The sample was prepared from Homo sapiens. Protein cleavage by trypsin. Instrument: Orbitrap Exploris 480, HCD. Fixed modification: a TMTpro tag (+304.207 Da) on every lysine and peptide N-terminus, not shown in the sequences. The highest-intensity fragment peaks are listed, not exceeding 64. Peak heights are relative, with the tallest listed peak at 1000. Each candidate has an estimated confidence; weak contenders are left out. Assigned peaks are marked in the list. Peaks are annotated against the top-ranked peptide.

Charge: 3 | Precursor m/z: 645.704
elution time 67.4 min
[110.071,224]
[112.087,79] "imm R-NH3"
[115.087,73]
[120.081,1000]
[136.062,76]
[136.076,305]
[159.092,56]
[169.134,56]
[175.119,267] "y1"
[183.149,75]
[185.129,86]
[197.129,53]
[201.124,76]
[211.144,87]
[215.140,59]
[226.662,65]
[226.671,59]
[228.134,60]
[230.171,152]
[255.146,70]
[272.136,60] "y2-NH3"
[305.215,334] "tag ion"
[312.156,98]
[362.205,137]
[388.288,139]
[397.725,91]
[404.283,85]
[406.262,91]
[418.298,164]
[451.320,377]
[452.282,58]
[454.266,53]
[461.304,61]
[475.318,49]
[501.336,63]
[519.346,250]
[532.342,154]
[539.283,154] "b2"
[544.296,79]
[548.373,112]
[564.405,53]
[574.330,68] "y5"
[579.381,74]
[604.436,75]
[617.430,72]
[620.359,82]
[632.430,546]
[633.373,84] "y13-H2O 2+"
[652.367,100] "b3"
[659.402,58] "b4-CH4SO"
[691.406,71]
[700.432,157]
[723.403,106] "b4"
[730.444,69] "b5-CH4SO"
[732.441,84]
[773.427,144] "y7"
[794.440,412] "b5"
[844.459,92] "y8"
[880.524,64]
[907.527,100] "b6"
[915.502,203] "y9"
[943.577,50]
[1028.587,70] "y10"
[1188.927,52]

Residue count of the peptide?
A total of 16 residues.

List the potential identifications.
SM(+15.99)LAALIAAQATALNR
Match confidence: almost certain

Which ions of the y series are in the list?
y1, y5, y7, y8, y9 and y10.